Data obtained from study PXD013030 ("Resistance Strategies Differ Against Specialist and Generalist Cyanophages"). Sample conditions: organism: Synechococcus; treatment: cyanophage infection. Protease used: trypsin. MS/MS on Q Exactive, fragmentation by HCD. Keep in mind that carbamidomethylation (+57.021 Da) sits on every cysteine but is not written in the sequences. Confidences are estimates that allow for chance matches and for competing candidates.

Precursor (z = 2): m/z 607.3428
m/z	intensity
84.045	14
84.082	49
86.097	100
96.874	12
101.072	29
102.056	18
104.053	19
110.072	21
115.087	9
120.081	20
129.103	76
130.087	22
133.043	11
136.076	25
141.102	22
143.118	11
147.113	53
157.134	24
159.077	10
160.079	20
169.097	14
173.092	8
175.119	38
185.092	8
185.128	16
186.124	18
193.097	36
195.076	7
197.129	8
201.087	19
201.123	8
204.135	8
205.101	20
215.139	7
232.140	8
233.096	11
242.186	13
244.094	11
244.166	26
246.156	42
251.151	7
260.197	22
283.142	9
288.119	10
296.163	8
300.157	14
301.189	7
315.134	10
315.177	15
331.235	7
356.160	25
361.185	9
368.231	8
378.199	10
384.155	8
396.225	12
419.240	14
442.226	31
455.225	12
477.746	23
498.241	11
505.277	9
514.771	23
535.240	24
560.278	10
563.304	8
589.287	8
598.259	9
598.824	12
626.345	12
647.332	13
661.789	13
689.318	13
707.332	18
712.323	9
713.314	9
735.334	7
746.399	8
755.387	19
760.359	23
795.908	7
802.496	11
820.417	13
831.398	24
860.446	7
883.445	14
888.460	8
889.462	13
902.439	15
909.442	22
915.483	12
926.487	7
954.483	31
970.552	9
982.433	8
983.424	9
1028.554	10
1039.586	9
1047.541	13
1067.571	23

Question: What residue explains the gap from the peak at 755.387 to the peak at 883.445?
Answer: The difference is 128.058, which corresponds to glutamine (Q), residue mass 128.059.

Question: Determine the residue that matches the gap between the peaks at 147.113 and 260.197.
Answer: The residue matching the gap of 113.084 is leucine or isoleucine (L/I), residue mass 113.084.

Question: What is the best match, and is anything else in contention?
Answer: {"CRIPVEQALK": "firm, 98%"}

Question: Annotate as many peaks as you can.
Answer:
84.045	immonium E-H2O
84.082	immonium K-NH3
86.097	immonium L/I
101.072	immonium Q
102.056	immonium E
129.103	y1-H2O+
130.087	y1-NH3+
133.043	a1+
147.113	y1+
242.186	y2-H2O+
260.197	y2+
331.235	y3+
378.199	b6++
442.226	b7++
477.746	b8++
598.824	prec-NH3++
626.345	b5+
755.387	b6+
883.445	b7+
926.487	a8+
954.483	b8+
1067.571	b9+

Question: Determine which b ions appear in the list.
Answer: b5, b6, b7, b8 and b9.

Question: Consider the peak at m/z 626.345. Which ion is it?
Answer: m/z: 626.345 | Ion: b5+ | Description: the first 5 residues (CRIPV), charge 1+